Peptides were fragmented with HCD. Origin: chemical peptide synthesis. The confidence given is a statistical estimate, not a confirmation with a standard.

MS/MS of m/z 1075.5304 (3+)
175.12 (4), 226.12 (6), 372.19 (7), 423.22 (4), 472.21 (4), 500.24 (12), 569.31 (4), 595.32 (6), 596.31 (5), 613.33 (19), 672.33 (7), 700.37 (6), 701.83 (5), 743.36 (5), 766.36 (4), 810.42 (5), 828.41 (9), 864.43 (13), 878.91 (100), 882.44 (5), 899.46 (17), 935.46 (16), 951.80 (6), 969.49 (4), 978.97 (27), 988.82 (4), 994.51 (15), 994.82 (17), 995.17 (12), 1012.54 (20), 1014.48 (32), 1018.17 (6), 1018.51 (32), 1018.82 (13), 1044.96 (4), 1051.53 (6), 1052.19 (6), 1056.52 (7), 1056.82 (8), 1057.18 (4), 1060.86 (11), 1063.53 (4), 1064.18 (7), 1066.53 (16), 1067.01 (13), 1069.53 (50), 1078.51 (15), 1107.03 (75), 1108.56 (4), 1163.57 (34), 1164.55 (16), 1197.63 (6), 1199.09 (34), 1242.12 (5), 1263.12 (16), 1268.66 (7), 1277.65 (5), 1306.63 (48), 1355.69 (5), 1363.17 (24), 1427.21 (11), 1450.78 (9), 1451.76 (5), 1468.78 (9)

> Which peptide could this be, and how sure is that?
ATAQQLSQALGQASLPQEC[Carbamidomethyl]EKELASLC[Carbamidomethyl]HR, 99%

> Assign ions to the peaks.
175.12 -> y1, 226.12 -> b3-H2O, 372.19 -> b4, 472.21 -> y3, 500.24 -> b5, 595.32 -> b6-H2O, 596.31 -> b6-NH3, 613.33 -> b6, 672.33 -> y5, 700.37 -> b7, 701.83 -> y11++, 743.36 -> y6, 766.36 -> y12++, 810.42 -> b8-H2O, 828.41 -> b8, 878.91 -> y14++, 882.44 -> b9-NH3, 899.46 -> b9, 935.46 -> y15++, 978.97 -> y16++, 1012.54 -> b10, 1014.48 -> y17++, 1018.17 -> y27+++, 1069.53 -> parent-H2O+++, 1078.51 -> y18++, 1107.03 -> y19++, 1163.57 -> y20++, 1197.63 -> b12, 1199.09 -> y21++, 1263.12 -> y22++, 1268.66 -> b13, 1306.63 -> y23++, 1355.69 -> b14, 1363.17 -> y24++, 1427.21 -> y25++, 1450.78 -> b15-H2O, 1451.76 -> b15-NH3, 1468.78 -> b15